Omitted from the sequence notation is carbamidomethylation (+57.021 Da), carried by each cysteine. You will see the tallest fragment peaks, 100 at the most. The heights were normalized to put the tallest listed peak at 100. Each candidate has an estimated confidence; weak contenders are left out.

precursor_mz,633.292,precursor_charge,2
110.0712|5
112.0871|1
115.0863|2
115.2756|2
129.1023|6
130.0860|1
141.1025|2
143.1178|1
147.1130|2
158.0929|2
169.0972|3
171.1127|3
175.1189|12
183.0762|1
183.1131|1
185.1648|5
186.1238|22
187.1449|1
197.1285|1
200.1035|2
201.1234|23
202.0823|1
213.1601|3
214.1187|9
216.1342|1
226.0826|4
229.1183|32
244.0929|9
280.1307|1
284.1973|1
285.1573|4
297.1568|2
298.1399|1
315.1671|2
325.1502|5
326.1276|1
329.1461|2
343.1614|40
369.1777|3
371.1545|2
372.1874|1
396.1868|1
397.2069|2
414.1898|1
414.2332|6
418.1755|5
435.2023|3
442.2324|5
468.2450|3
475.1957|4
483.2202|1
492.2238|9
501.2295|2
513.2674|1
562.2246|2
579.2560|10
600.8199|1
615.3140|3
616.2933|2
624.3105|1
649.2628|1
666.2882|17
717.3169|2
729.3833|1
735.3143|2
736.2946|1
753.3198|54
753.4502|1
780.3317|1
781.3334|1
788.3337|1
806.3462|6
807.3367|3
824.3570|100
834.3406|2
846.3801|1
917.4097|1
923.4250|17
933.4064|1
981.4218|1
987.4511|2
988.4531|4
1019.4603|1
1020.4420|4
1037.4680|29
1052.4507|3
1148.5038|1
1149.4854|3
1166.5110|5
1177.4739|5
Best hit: VENVASSSGPM(+31.99)R
Confidence: 0.85
Modifications: dioxidation on M11 | Calculated mass: 1264.5718 Da | Explained intensity: 83% | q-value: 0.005 | Protein: Laminin subunit beta-3 (LAMB3, Q13751) | Protein positions: 82-93 | Precursor neutral mass: 1264.569 Da | Residues the ladder does not order: P10-M11
Assignments:
112.0871  imm(R-NH3)
143.1178  internal VA-CO
158.0929  y1-NH3
171.1127  internal VA
175.1189  y1
186.1238  internal NV-CO
201.1234  a2
214.1187  internal NV
226.0826  internal EN-H2O
229.1183  b2
244.0929  internal EN
285.1573  internal NVA
315.1671  a3
325.1502  b3-H2O
329.1461  internal SSGP
343.1614  b3
372.1874  internal NVAS
414.2332  a4
418.1755  y3-NH3
435.2023  y3
442.2324  b4
475.1957  y4-NH3
492.2238  y4
513.2674  b5
562.2246  y5-NH3
579.2560  y5
649.2628  y6-NH3
666.2882  y6
735.3143  y7-H2O
736.2946  y7-NH3
753.3198  y7
806.3462  y8-H2O
807.3367  y8-NH3
824.3570  y8
923.4250  y9
1019.4603  y10-H2O
1020.4420  y10-NH3
1037.4680  y10
1148.5038  y11-H2O
1149.4854  y11-NH3
1166.5110  y11

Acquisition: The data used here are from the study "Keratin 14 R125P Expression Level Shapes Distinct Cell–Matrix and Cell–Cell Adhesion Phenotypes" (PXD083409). The material is from Homo sapiens. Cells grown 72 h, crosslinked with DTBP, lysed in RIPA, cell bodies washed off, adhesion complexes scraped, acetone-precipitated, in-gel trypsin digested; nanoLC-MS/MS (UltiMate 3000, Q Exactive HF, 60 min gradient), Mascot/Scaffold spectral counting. The sample: material: integrin adhesion complexes from keratinocytes; time: 72 h culture; extract: DTBP-crosslinked integrin adhesion complex isolation, in-gel trypsin digestion. Digestion protease: trypsin. Acquisition was done on Q Exactive HF.